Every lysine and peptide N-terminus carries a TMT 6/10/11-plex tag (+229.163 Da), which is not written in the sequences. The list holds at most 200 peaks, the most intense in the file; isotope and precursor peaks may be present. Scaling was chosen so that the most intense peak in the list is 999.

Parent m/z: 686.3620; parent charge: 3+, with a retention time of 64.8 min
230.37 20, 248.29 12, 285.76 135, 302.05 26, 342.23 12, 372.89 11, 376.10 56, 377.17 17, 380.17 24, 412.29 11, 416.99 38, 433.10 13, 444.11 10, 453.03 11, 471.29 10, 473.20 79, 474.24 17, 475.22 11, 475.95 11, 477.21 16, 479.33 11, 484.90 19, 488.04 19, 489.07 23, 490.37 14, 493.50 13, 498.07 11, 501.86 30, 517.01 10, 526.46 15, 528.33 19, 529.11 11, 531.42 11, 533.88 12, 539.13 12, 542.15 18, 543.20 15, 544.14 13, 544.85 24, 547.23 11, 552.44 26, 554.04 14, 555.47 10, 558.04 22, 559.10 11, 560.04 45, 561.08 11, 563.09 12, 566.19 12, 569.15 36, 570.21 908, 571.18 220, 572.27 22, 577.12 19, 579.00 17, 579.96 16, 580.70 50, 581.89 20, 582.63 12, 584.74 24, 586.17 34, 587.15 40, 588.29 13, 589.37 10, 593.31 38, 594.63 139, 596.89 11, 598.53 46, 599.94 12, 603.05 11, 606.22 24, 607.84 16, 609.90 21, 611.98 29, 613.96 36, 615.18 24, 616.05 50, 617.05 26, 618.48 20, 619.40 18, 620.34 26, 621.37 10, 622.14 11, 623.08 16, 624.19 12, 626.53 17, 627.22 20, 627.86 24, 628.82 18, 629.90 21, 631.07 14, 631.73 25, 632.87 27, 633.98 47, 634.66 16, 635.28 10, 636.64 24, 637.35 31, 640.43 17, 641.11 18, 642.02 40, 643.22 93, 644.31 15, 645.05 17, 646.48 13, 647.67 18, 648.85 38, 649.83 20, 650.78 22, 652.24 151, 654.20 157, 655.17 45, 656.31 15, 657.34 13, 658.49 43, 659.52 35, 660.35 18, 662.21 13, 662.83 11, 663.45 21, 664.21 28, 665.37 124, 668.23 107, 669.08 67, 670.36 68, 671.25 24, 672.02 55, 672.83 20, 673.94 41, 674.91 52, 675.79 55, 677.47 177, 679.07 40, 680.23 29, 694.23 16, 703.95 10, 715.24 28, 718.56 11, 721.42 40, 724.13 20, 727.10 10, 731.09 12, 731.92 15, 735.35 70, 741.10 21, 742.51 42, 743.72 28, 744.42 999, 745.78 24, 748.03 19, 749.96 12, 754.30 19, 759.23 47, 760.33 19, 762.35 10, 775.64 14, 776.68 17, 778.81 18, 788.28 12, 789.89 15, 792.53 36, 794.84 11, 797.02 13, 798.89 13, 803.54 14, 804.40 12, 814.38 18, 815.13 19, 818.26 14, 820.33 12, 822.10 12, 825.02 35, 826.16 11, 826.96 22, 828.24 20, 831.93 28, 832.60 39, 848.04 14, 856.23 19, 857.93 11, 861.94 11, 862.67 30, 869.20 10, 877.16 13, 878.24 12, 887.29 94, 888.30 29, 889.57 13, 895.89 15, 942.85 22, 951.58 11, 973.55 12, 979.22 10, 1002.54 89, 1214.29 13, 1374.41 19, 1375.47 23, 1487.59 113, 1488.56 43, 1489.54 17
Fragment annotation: 376.10 (y1 +K), 473.20 (y2 +P), 570.21 (y3 +P), 285.76 (y3^2), 759.23 (b6), 887.29 (b7 +Q), 594.63 (b9^2 +DW), 652.24 (b10^2 +D), 1487.59 (b12 +AL), 744.42 (b12^2), 665.37 (y4-18), 643.22 (b10-18^2), 377.17 (y1 M+1), 474.24 (y2 M+1), 571.18 (y3 M+1), 760.33 (b6 M+1), 888.30 (b7 M+1), 1488.56 (b12 M+1)
Ranking: {"SGGEQAQDWDALPPK": "99%"}
Calculated mass: 2056.0631 Da; Explained intensity: 43%; Backbone bonds with an ion: 7 of 14; From protein: Ribosomal RNA small subunit methyltransferase NEP1 (EMG1, Q92979); Residues: 14-28; Taxon: Homo sapiens; Observed mass: 2056.064 Da

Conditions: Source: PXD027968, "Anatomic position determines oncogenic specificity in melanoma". Taxon: Homo sapiens. Sample conditions: strain: WM3918; material: melanoma cells; genotype: CRKL overexpression; extract: anti-V5 immunoprecipitation; multiplexed groups: V5-tagged CRKL bait (6 replicates) and untagged CRKL control (5 replicates). The proteins underwent trypsin digestion. Measured on Orbitrap Fusion Lumos (CID). The fragment scans are low resolution (about ±0.5 m/z).